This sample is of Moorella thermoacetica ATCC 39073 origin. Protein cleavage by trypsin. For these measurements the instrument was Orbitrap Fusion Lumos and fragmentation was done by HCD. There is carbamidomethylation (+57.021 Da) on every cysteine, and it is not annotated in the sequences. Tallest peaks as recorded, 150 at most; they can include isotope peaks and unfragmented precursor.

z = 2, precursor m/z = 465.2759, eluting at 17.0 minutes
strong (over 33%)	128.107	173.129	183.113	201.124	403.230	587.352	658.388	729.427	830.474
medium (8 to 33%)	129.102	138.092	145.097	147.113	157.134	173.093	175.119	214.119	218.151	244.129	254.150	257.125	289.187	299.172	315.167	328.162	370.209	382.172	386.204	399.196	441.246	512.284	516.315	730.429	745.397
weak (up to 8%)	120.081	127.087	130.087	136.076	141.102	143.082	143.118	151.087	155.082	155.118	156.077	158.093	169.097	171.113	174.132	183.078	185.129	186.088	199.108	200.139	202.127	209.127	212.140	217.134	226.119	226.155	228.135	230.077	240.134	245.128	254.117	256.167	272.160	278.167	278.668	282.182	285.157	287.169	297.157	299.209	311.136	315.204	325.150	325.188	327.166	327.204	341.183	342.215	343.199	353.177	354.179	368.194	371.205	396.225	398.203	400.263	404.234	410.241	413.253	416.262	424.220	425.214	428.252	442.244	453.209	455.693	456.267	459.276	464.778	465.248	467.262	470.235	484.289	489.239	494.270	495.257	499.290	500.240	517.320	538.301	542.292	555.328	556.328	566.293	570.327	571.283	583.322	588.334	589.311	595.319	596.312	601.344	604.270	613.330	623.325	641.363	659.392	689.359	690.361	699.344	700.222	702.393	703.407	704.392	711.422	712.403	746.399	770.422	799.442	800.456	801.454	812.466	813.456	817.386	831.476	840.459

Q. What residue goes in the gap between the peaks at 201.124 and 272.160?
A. For a gap of 71.036, the match is alanine (A), with residue mass 71.037.

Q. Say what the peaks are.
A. 729.427 -> y8, 173.129 -> a2, 658.388 -> y7, 587.352 -> y6, 183.113 -> b2-H2O, 403.230 -> y4, 201.124 -> b2, 830.474 -> y9, 516.315 -> y5, 254.150 -> b3-H2O, 145.097 -> int(TA-CO), 289.187 -> y3, 299.172 -> int(AIN), 173.093 -> int(TA), 214.119 -> int(AAA), 157.134 -> int(AI-CO), 370.209 -> int(AAIN), 386.204 -> y4-NH3, 218.151 -> y2, 315.167 -> int(TAAA), 129.102 -> y1-H2O, 244.129 -> int(TAA), 730.429 -> y8 M+1, 147.113 -> y1, 257.125 -> int(NAA), 143.082 -> int(AA), 186.088 -> int(NA), 396.225 -> b5-H2O, 659.392 -> y7 M+1, 130.087 -> y1-NH3, 185.129 -> int(AI), 831.476 -> y9 M+1, 325.188 -> b4-H2O, 812.466 -> y9-H2O, 712.403 -> b8, 158.093 -> int(NA-CO), 272.160 -> b3, 200.139 -> y2-H2O, 499.290 -> y5-NH3, 155.082 -> int(TA-H2O), 641.363 -> b7, 404.234 -> y4 M+1, 517.320 -> y5 M+1, 226.119 -> int(TAA-H2O), 343.199 -> b4, 570.327 -> y6-NH3, 456.267 -> precursor-H2O(2+), 256.167 -> int(AAI), 813.456 -> y9-NH3, 174.132 -> a2 M+1, 315.204 -> a4, 202.127 -> b2 M+1

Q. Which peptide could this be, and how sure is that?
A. VTAAAINAAK
ID confidence: 99%
Other possibilities: none
Likely co-fragmented peptide: INVDGQER [z=2] - 175.119 -> y1, 228.135 -> b2, 327.204 -> b3, 489.239 -> y4, 604.270 -> y5, 817.386 -> y7